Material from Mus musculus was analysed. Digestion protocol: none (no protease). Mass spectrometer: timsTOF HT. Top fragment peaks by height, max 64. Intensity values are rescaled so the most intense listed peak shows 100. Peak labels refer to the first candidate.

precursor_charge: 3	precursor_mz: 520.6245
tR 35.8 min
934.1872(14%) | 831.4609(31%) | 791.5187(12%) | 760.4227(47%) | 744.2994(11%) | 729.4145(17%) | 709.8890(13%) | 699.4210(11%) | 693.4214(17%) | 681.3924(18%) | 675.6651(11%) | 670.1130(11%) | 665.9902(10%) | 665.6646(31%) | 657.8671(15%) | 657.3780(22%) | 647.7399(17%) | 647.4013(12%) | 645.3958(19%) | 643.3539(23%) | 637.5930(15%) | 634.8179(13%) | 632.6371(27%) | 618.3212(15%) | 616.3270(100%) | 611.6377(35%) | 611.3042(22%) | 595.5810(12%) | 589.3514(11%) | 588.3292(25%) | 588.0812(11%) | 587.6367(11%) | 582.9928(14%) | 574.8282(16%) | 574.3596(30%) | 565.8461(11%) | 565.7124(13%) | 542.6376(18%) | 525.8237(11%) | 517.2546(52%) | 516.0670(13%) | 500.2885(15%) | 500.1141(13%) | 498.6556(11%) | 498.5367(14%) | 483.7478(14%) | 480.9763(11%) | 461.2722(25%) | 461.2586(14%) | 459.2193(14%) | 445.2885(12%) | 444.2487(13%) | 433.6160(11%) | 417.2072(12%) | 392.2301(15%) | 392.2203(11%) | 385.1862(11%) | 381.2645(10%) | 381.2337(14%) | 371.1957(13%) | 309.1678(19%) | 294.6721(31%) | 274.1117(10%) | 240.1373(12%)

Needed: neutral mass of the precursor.
The neutral mass is 1558.852 Da, from (m/z − 1.00728) × 3.

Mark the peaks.
461.27 y4; 574.36 y5 +L; 645.40 y6 +A; 760.42 y7 +D; 831.46 y8 +A; 517.25 b4; 616.33 b5 +V; 729.41 b6 +L; 657.87 b12(2+); 444.25 y4-17; 588.33 a5; 371.20 internal-LADA

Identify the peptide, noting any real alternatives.
VRM[+15.9949]NVLADALKSIN
Estimated confidence: 99%